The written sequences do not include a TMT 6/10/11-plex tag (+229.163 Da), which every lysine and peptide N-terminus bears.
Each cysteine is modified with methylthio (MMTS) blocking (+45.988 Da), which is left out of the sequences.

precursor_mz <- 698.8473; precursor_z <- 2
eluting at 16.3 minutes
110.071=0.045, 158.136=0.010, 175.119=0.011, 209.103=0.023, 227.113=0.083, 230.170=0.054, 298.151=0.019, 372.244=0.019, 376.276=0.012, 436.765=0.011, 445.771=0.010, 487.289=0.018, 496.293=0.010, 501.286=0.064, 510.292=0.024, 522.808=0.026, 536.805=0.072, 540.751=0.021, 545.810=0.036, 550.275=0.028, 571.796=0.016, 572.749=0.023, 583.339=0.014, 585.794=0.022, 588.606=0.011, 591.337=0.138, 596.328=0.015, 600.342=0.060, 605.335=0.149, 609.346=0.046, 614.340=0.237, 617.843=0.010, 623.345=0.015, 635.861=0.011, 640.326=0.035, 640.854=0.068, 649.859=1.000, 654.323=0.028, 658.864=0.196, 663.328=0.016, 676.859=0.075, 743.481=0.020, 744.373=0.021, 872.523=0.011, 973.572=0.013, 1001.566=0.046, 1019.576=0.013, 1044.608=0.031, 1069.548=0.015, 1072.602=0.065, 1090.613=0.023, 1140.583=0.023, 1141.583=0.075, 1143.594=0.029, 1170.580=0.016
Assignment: SKS(+79.97)EEAHA
ID confidence: moderate, 70%
Also possible: S(+79.97)KSEEAHA (very weak, 25%)
Protein: SERPINE1 mRNA-binding protein 1 (Serbp1, Q9CY58)
Location: 327-334
Taxon: Mus musculus
Measured neutral mass: 1395.680 Da
Assignments, assuming the first: 649.86 is precursor-H3PO4^2, 605.34 is b7-H3PO4^2, 227.11 is y2, 536.81 is b6-H3PO4^2, 1072.60 is b6-H3PO4, 501.29 is b5-H3PO4^2, 230.17 is cleaved tag, 1001.57 is b5-H3PO4, 110.07 is immonium H, 550.28 is b5^2, 654.32 is b7^2, 209.10 is y2-H2O, 585.79 is b6^2, 540.75 is y7^2, 743.48 is b3-H3PO4, 298.15 is y3, 1170.58 is b6, 436.77 is b4-H3PO4^2, 872.52 is b4-H3PO4

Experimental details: Species: Mus musculus. Conditions of this sample: strain: C57BL/6J; material: quadriceps muscle; extract: TiO2 phosphopeptide enrichment (acetyl-lysine flow-through); sex: female; mixed groups: young, aged, aged + Corylin, pooled reference. Protein digestion was performed with trypsin. Measured on Orbitrap Fusion Lumos.